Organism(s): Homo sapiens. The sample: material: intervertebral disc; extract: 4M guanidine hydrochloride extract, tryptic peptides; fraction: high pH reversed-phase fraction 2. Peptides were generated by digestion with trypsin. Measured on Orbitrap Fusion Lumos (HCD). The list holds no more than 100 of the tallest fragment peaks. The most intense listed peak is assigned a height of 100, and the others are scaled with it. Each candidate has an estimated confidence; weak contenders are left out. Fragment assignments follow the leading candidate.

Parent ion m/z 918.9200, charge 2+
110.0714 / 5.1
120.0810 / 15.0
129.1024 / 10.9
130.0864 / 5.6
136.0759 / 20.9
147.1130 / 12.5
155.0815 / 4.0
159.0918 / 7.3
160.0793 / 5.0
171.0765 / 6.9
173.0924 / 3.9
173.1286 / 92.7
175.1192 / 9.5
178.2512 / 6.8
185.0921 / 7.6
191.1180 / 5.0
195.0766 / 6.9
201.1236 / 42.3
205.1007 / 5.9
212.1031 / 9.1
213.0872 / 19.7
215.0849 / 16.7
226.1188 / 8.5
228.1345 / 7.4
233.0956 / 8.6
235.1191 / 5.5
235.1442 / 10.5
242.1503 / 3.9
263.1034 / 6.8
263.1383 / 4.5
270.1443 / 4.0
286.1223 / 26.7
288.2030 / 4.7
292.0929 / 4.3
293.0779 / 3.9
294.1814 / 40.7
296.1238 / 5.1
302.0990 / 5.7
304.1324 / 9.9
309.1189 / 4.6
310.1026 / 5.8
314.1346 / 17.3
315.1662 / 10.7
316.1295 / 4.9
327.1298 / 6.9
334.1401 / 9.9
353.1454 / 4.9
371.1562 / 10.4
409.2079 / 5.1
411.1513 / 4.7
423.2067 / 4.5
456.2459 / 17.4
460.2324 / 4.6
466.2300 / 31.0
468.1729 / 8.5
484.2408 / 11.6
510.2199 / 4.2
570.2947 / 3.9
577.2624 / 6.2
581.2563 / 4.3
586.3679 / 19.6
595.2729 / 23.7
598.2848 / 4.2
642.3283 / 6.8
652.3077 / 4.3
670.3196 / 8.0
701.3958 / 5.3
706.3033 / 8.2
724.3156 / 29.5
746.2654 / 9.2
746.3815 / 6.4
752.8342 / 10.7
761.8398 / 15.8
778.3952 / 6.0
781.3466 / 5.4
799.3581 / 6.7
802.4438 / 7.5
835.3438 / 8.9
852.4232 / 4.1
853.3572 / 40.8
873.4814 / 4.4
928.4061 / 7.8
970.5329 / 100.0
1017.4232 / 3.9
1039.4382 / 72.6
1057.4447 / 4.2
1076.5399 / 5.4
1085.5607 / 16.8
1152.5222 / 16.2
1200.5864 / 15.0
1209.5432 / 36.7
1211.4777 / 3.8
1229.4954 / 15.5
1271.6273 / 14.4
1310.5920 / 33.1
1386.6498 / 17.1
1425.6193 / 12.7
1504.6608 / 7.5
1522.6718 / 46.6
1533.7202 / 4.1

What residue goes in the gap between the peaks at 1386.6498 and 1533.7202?
A difference of 147.0704 is observed; it matches phenylalanine (F), residue mass 147.0684.

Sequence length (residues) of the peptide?
Its length is 17 residues.

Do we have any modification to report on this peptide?
No reportable modification.

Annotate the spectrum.
ion	m/z
immonium F	120.0810
y1	175.1192
a2	205.1007
b2-18	215.0849
b2	233.0956
int. PAT	270.1443
b3-18	286.1223
y2	288.2030
int. DAD	302.0990
b3	304.1324
int. AFD	334.1401
y5	586.3679
y6	701.3958
y7	802.4438
y8	873.4814
y9	970.5329
y10	1085.5607
y11	1200.5864
y12	1271.6273
y13	1386.6498
y14	1533.7202

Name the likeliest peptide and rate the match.
1. MTAFDADDPATDNALLR [high]

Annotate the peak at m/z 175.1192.
Ion y1 is the peak at m/z 175.1192: the last residue (R), charge 1+.

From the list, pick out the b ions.
b2 and b3.